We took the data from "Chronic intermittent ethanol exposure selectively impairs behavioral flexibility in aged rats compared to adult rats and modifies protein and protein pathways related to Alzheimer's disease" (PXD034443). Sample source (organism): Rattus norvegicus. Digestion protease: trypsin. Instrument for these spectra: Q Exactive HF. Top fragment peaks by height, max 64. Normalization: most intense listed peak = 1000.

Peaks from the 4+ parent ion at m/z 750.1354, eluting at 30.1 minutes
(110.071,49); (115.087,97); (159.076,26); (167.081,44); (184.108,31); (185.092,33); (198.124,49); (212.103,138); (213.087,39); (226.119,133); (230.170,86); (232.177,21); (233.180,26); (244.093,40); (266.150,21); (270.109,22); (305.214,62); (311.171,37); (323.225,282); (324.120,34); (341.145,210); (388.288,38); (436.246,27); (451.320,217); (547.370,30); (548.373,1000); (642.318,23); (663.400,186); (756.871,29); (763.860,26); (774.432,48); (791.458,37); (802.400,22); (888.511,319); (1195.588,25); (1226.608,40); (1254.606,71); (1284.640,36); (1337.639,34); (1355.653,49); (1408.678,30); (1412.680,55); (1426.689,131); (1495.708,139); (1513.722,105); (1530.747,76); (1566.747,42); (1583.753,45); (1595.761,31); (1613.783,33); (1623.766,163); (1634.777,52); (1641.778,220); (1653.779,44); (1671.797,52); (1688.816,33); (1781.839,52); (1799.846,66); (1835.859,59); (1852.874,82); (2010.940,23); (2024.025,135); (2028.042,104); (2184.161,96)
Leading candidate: [TMTpro]-SAPDGSNASPSHTASQPNVPQDPK[TMTpro]
How sure: 0.90
Close rivals: none close
Formula: C114[13C]14H203N33[15N]4O45; Calculated mass: 2996.5085 Da; Mass error: +1.3 ppm; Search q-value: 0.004; Species: Rattus norvegicus; Order not shown by the fragments: S1-H12, A14-S15, P17-N18
Fragment assignments: 451.320 y1; 548.373 y2; 663.400 y3; 791.458 y4; 888.511 y5; 1412.680 b12; 1513.722 b13; 1671.797 b15; 1799.846 b16; 2010.940 b18; 774.432 y4-NH3; 436.246 y5-NH3 2+; 1495.708 b13-H2O; 1566.747 b14-H2O; 1653.779 b15-H2O; 1781.839 b16-H2O; 159.076 AS internal; 167.081 SP-H2O internal; 184.108 PN-CO internal; 185.092 SP internal; 198.124 QP-CO internal; 212.103 PN internal; 213.087 PD internal; 226.119 QP internal; 244.093 QD internal; 270.109 PDG internal; 311.171 PNV internal; 341.145 PQD internal; 110.071 imm. H; 305.214 tag ion